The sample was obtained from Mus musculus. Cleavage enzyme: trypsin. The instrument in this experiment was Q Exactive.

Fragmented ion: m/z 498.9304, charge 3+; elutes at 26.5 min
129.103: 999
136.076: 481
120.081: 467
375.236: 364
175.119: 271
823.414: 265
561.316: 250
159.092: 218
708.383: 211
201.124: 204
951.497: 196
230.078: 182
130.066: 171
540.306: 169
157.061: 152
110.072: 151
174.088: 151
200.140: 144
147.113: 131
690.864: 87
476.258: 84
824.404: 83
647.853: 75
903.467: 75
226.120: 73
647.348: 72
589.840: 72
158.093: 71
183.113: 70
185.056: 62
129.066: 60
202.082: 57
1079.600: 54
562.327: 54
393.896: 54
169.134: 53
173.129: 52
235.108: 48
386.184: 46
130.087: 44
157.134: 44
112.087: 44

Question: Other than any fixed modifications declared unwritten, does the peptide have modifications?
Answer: No, none.

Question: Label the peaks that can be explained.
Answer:
- Imm-R-NH3, 112.09
- Imm-F, 120.08
- y1-NH3+, 158.09
- Imm-W, 159.09
- int(SI-CO), 173.13
- a2+, 174.09
- y1+, 175.12
- int(SI-H2O), 183.11
- b2-NH3+, 185.06
- int(SI), 201.12
- b2+, 202.08
- y3+, 375.24
- y7++, 476.26
- y8++, 540.31
- y4+, 561.32
- y9++, 589.84
- y10++, 647.35
- y10++ M+1, 647.85
- y11++, 690.86
- y5+, 708.38
- y6+, 823.41
- y7+, 951.50
- y8+, 1079.60

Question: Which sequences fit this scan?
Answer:
1. NSDVKKDFWSIR: 0.99

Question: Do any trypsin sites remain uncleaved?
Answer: Uncut after K5 and K6; total 2.